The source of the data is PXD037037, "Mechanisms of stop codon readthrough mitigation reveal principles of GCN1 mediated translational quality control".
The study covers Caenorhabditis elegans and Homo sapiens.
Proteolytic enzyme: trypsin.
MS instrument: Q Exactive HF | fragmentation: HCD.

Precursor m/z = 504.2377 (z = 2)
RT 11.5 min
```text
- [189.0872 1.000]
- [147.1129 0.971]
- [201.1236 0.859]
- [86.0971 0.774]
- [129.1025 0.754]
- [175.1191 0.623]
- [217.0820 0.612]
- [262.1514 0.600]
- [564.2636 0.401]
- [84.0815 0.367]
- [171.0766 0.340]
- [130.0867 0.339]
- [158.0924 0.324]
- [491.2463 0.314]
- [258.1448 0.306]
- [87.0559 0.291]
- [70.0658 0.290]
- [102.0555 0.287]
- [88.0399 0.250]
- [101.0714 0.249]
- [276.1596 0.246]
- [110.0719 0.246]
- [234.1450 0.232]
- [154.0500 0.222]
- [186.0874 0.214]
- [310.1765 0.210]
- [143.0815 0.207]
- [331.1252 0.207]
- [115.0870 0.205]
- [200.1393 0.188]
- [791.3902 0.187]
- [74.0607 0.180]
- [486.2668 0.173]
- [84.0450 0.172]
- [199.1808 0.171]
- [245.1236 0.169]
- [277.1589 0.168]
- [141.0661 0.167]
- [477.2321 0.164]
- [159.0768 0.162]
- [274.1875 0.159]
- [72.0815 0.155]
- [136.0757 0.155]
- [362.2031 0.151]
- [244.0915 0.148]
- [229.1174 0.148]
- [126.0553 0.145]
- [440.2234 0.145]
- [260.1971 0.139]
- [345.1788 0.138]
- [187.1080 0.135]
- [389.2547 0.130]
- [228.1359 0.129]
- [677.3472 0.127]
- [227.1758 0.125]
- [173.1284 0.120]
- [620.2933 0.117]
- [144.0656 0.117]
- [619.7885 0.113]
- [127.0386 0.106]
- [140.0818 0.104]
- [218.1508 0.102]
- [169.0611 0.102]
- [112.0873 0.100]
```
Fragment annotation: y1 +K at 147.1129, y2 +S at 234.1450, y3 +Q at 362.2031, y4 +D at 477.2321, y5 +S at 564.2636, y6 +L at 677.3472, y7 +N at 791.3902, b2 +SE at 217.0820, b3 +N at 331.1252, y1-H2O at 129.1025, y1-NH3 at 130.0867, y3-NH3 at 345.1788, a2 at 189.0872, imm(E-H2O) at 84.0450, imm(K-NH3) at 84.0815, imm(L/I) at 86.0971, imm(N) at 87.0559, imm(D) at 88.0399, imm(Q) at 101.0714, imm(E) at 102.0555
Best hit: SENLSDQSK
Confidence in the match: very high, 99%
Formula: C39H66N12O19; Share of listed intensity explained: 45%; Cleavages seen: 7 of 8; From protein: YKT6 (Yeast v-SNARE) homolog (ykt-6, Q9TXZ9); Protein positions: 177-185; Taxon: Caenorhabditis elegans